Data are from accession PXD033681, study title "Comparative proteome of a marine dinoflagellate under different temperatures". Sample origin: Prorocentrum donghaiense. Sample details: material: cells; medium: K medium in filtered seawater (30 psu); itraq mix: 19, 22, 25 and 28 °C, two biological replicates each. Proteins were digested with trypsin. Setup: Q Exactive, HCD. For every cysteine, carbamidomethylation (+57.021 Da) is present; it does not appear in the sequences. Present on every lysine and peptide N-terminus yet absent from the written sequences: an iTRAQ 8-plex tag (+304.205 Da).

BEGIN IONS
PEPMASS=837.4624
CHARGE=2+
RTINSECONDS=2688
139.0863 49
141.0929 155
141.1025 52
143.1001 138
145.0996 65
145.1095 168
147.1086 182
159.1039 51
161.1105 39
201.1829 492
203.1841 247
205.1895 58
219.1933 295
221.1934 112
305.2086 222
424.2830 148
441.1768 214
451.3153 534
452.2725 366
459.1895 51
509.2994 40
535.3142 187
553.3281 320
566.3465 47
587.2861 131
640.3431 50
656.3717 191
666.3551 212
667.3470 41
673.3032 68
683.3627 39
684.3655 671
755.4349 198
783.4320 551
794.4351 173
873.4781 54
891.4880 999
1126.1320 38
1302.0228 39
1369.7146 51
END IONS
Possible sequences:
  FTMVPPMDK 0.99
PTMs: only the fixed ones | Molecular formula: C62[13C]14H124N16[15N]2O19S2 | Calculated monoisotopic mass: 1672.9142 Da | Precursor error: -2.4 ppm | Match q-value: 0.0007 | Observed mass: 1672.910 Da | Order not shown by the fragments: P6-M7
Annotation: 305.2086: intact tag; 424.2830: a1; 441.1768: internal PPMD; 451.3153: y1; 452.2725: b1; 535.3142: b2-H2O; 553.3281: b2; 566.3465: y2; 656.3717: a3; 666.3551: b3-H2O; 684.3655: b3; 755.4349: a4; 783.4320: b4; 794.4351: y4; 873.4781: y5-H2O; 891.4880: y5